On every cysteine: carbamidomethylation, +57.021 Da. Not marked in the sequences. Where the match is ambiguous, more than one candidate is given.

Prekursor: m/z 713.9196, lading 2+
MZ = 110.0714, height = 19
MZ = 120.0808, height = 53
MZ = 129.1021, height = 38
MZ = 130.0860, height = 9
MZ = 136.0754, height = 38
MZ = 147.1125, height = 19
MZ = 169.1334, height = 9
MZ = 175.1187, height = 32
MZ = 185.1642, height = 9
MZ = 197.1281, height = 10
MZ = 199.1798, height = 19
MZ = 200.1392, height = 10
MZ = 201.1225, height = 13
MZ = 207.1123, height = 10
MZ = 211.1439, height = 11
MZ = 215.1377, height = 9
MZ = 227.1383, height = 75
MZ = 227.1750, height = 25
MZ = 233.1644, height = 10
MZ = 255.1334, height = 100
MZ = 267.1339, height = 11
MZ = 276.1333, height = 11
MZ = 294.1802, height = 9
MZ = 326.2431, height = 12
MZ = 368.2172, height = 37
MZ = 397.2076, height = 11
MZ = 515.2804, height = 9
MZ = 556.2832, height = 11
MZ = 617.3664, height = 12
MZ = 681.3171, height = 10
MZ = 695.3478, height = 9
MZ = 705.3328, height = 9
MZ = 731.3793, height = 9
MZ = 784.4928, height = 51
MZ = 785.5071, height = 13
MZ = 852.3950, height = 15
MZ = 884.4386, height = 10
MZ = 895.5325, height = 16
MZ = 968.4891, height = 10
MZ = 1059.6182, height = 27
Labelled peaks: 120.0808: F immonium, 129.1021: y1-H2O+, 130.0860: y1-NH3+, 147.1125: y1+, 169.1334: int PV-CO, 197.1281: int PV, 199.1798: int LL-CO, 227.1383: a2+, 227.1750: int LL, 255.1334: b2+, 276.1333: int FQ, 368.2172: b3+, 397.2076: int PVAE, 515.2804: b4+, 784.4928: y7+, 1059.6182: y9+
Putative peptide: [Delta:H(2)C(2)]-DLLFQPVAELKK
How sure: unlikely, 35%
Observed mass: 1425.825 Da

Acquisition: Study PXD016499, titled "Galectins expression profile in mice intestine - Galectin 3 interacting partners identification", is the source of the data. The sample was obtained from Mus musculus. Conditions of this sample: strain: C57BL/6; material: jejunum enterocytes. The digest was prepared with trypsin. Frag. method: HCD.